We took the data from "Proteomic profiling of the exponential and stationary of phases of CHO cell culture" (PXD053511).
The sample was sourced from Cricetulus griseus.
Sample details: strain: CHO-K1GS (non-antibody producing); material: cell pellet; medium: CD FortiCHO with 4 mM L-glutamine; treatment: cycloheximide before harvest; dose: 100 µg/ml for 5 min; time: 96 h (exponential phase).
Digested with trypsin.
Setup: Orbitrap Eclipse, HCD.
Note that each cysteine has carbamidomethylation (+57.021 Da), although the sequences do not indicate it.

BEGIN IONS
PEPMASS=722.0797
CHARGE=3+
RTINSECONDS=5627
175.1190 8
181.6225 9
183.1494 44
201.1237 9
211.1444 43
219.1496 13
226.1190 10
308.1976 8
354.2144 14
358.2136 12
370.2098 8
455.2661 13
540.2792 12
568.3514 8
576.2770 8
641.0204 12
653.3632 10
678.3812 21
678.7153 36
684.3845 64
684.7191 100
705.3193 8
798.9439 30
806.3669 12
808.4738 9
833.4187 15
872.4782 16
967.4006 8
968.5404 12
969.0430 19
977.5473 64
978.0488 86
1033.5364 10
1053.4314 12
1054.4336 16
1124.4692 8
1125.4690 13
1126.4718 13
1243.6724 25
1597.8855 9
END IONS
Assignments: y3 370.21, y7 833.42, y9 1033.54, y11 1243.67, y14 2+ 798.94, y15 2+ 872.48, y17 2+ 977.55, y18 3+ 684.38, b2 211.14, b3 308.20, b5 568.35, y5-H2O 540.28, y17-H2O 2+ 968.54, a2 183.15, internal PQK 354.21, internal PLF 358.21, internal PPLF 455.27, y18 3+ 13C 684.72, y17-H2O 2+ 13C 969.04, y17 2+ 13C 978.05
Candidates:
- IPPLFPQKPLSLFQTSHTL | 90%
Mods: none | Elemental formula: C104H162N24O26 | Calculated monoisotopic mass: 2163.2092 Da | Explained intensity: 71% | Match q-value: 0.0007 | Specificity: one end was not made by the enzyme